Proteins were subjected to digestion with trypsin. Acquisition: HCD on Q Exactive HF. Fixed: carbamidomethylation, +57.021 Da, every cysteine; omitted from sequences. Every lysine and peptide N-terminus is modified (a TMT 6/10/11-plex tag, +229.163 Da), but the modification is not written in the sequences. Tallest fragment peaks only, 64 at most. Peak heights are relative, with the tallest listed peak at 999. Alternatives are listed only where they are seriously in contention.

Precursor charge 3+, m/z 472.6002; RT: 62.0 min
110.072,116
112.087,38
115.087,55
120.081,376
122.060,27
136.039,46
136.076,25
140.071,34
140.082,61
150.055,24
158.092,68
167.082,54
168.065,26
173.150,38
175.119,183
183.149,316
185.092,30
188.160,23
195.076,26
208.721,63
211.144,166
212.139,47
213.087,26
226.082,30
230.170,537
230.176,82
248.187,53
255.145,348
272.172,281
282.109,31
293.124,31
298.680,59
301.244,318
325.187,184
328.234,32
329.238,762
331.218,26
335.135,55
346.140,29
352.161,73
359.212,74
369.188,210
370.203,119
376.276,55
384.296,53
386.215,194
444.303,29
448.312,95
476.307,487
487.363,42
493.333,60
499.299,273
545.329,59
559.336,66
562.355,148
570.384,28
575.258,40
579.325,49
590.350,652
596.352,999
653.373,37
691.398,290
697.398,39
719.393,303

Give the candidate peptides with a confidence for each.
1. VFNETPINPR (confidence 0.99)

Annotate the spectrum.
175.12 (y1), 272.17 (y2), 386.22 (y3), 499.30 (y4), 596.35 (y5), 298.68 (y5++), 697.40 (y6), 329.24 (b1), 476.31 (b2), 590.35 (b3), 719.39 (b4), 158.09 (y1-NH3), 255.15 (y2-NH3), 369.19 (y3-NH3), 579.33 (y5-NH3), 301.24 (a1), 448.31 (a2), 562.36 (a3), 691.40 (a4), 183.15 (int. PI-CO), 211.14 (int. PI), 325.19 (int. PIN), 112.09 (Imm-R-NH3), 120.08 (Imm-F), 230.17 (intact tag)